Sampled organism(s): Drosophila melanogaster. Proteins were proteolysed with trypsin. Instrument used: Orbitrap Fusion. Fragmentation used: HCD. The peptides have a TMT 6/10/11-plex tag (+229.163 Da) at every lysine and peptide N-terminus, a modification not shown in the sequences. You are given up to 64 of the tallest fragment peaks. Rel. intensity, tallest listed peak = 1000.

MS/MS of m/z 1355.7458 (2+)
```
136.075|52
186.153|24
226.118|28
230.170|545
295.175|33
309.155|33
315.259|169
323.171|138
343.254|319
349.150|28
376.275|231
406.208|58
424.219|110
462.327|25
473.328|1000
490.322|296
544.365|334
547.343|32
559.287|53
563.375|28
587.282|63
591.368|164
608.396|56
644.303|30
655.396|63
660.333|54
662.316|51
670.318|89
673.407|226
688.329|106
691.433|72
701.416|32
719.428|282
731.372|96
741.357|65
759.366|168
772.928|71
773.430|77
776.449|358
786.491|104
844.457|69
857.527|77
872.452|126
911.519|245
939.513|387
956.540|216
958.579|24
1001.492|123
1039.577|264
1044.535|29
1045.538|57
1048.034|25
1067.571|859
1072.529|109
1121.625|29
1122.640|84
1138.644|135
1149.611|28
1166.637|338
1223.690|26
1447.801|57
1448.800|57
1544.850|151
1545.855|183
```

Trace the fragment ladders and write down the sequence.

The uncharged mass of the precursor at m/z 1355.7458 (2+) is 2709.477 Da.

y ladder, read from the C-terminal end, beginning with water plus a proton (19.018):
y1 376.275: +357.257 = K(+229.16)
y2 473.328: +97.053 = P
y3 544.365: +71.037 = A
y4 673.407: +129.042 = E
y5 786.491: +113.084 = L/I
y6 857.527: +71.036 = A
y7 958.579: +101.052 = T
y 1447.801: +489.222 = a gap of unknown composition
y 1544.850: +97.049 = P
Mass difference, last y ion to MH+: 1165.63 = a gap of unknown composition

b ladder, starting at 1.007 for a proton, read from the N-terminus:
b1 343.254: +342.247 = L/I with the terminal +229.16
b2 490.322: +147.068 = F
b3 591.368: +101.046 = T
b4 719.428: +128.060 = Q
b5 776.449: +57.021 = G
b6 939.513: +163.064 = Y
b7 1067.571: +128.058 = Q
b8 1166.637: +99.066 = V

These singly charged ions give only part of the sequence: LFTQGYQVP{489.222}TALEAPK. L is written for L/I.

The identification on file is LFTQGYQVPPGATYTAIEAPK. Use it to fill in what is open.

- PGATY: calculated 489.222, observed 489.222
Calculated mass 2709.478 Da; observed 2709.477 Da.

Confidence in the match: 99%
Peak identities:
imm(Y) 136.075
internal PGA 226.118
cleaved tag 230.170
a1 315.259
internal PPGA 323.171
b1 343.254
internal QGY 349.150
y1 376.275
internal PPGAT 424.219
a2 462.327
y2 473.328
b2 490.322
y3 544.365
a3 563.375
internal PPGATY 587.282
b3 591.368
y4-H2O 655.396
y4 673.407
a4 691.433
b4-H2O 701.416
b4 719.428
y13²⁺ 772.928
y13²⁺ M+1 773.430
b5 776.449
y5 786.491
y6 857.527
a6 911.519
b6 939.513
y7 958.579
a7 1039.577
b7 1067.571
a8 1138.644
b8-NH3 1149.611
b8 1166.637
y12 1447.801
y12 M+1 1448.800
y13 1544.850
y13 M+1 1545.855